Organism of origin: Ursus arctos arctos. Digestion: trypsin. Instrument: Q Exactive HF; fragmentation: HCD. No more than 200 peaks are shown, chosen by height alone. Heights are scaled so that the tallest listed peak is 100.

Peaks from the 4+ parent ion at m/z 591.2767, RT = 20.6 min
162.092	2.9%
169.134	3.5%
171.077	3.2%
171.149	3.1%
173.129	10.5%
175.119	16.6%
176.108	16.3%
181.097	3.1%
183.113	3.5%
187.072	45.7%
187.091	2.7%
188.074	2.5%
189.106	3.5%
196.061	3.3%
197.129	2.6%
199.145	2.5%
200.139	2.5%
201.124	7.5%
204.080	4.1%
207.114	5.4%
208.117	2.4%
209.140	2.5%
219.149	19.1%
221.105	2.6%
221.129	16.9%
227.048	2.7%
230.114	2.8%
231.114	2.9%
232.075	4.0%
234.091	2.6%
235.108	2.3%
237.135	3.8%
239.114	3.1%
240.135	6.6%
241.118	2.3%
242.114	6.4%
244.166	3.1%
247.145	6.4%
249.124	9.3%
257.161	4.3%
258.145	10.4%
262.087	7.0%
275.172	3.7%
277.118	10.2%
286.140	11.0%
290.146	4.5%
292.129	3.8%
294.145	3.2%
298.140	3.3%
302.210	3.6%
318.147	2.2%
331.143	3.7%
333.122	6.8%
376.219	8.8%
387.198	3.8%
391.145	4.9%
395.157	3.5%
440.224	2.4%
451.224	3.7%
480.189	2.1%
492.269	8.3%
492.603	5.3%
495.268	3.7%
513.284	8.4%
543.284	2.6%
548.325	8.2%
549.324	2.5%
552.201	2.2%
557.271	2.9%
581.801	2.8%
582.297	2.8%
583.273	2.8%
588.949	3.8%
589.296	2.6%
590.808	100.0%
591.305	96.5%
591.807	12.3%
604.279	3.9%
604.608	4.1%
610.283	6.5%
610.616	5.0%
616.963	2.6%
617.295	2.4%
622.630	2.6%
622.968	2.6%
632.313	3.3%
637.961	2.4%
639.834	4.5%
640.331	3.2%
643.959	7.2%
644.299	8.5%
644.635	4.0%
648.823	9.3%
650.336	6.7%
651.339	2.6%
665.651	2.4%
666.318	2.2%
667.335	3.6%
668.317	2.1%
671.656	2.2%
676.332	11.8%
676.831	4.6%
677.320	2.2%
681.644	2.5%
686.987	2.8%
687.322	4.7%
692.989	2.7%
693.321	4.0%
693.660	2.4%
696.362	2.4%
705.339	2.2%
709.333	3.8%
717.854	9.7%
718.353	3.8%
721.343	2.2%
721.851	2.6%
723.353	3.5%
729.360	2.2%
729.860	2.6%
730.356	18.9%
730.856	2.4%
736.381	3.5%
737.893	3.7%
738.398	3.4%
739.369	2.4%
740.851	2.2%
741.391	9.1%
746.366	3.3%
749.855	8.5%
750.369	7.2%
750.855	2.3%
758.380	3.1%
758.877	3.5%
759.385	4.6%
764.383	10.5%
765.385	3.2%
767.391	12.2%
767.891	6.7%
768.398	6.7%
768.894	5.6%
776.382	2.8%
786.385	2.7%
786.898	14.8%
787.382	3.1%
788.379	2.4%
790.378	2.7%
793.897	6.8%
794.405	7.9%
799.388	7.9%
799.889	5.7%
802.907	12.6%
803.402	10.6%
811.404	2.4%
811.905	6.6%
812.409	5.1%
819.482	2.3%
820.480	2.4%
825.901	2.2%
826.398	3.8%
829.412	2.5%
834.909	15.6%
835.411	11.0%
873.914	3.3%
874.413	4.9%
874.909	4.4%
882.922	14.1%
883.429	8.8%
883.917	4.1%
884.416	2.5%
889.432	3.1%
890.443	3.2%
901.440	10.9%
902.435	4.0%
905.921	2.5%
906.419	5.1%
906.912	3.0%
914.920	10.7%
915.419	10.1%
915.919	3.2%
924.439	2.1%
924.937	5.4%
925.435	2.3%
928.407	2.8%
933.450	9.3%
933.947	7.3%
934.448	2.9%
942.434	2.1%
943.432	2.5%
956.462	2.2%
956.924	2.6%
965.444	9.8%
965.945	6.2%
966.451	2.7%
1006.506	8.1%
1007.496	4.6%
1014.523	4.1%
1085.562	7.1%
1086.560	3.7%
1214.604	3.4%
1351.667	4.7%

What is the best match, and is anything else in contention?
#1 GEVFTC(cam)AVM(ox)HEALHNHHTQK (prob. 0.99)

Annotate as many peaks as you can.
187.072 is b2 | 188.074 is b2 13C | 257.161 is y2-H2O | 258.145 is a3 | 275.172 is y2 | 286.140 is b3 | 318.147 is int. AVM(ox) | 331.143 is int. C(cam)AV | 333.122 is int. TC(cam)A | 376.219 is y3 | 451.224 is y7++ | 480.189 is int. FTC(cam)A | 495.268 is y4-H2O | 513.284 is y4 | 543.284 is y9++ | 610.283 is y15+++ | 610.616 is y15+++ 13C | 643.959 is y16+++ | 644.299 is y16+++ 13C | 644.635 is y16+++ 13C2 | 650.336 is y5 | 651.339 is y5 13C | 667.335 is y11-H2O++ | 676.332 is y11++ | 676.831 is y11++ 13C | 692.989 is y17+++ | 693.321 is y17+++ 13C | 693.660 is y17+++ 13C2 | 717.854 is y12-CH4SO++ | 718.353 is y12-CH4SO++ 13C | 740.851 is y12-H2O++ | 746.366 is y6-H2O | 749.855 is y12++ | 764.383 is y6 | 765.385 is y6 13C | 767.391 is y13-CH4SO++ | 767.891 is y13-CH4SO++ 13C | 768.398 is y13-CH4SO++ 13C2 | 768.894 is y13-CH4SO++ 13C3 | 790.378 is y13-H2O++ | 799.388 is y13++ | 799.889 is y13++ 13C | 802.907 is y14-CH4SO++ | 803.402 is y14-CH4SO++ 13C | 825.901 is y14-H2O++ | 826.398 is y14-NH3++ | 834.909 is y14++ | 835.411 is y14++ 13C | 882.922 is y15-CH4SO++ | 883.429 is y15-CH4SO++ 13C | 901.440 is y7 | 902.435 is y7 13C | 905.921 is y15-H2O++ | 906.419 is y15-H2O++ 13C | 906.912 is y15-H2O++ 13C2 | 914.920 is y15++ | 915.419 is y15++ 13C | 915.919 is y15++ 13C2 | 933.450 is y16-CH4SO++ | 933.947 is y16-CH4SO++ 13C | 934.448 is y16-CH4SO++ 13C2 | 956.924 is y16-NH3++ | 965.444 is y16++ | 965.945 is y16++ 13C | 966.451 is y16++ 13C2 | 1014.523 is y8 | 1085.562 is y9 | 1086.560 is y9 13C | 1214.604 is y10 | 1351.667 is y11

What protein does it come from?
Ig-like domain-containing protein (A0A452RR23, Ursus americanus), residues 322 to 341 (other genes whose proteins hold it: 8).